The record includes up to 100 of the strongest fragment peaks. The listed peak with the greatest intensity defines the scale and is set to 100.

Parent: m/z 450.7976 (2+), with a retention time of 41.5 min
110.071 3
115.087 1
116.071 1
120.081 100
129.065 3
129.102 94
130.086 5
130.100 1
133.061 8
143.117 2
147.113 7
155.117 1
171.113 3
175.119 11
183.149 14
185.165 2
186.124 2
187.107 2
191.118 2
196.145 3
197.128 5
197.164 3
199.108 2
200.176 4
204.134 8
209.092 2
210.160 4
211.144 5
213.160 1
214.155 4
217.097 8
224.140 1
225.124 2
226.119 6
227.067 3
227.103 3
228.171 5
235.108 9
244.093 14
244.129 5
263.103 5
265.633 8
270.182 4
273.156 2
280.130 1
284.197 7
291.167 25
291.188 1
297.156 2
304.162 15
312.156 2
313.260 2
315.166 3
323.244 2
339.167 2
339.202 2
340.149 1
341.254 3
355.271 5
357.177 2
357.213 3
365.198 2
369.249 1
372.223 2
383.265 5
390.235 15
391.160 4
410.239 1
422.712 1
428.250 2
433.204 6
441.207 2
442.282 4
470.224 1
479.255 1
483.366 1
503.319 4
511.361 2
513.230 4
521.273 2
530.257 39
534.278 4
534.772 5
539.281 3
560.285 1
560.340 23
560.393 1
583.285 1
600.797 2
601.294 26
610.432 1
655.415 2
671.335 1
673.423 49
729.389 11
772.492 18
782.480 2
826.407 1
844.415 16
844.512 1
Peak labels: {"y1-H2O": 129.102, "y1-NH3": 130.086, "y1": 147.113, "y2-H2O": 186.124, "y2-NH3": 187.107, "a2": 200.176, "y2": 204.134, "b2-H2O": 210.160, "b2-NH3": 211.144, "int(VSG-H2O)": 226.119, "b2": 228.171, "int(VSG)": 244.129, "int(VIG)": 270.182, "y3-H2O": 273.156, "int(IGI)": 284.197, "y3": 291.167, "a3": 313.260, "b3-H2O": 323.244, "b3": 341.254, "int(GIVS)": 357.213, "y4-H2O": 372.223, "int(VIGI)": 383.265, "y4": 390.235, "prec-NH3²⁺": 442.282, "a5": 483.366, "y5": 503.319, "b5": 511.361, "y6": 560.340, "b6": 610.432, "y7-H2O": 655.415, "y7": 673.423, "y8": 772.492}
Peptide: KVIGIVSGK [0.99]
Chemical formula: C41H77N11O11
Precursor error: +0.3 ppm
Share of listed intensity explained: 44%
Bonds covered: 8 of 8
From protein: Iron-sulfur cluster carrier protein (GQ588_01685, A0A857DFI4)
Residues: 37-45
Residues the ladder does not order: none

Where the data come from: Protease for the digest: trypsin. The mass spectrometer used was Orbitrap Exploris 480, with HCD as the fragmentation method.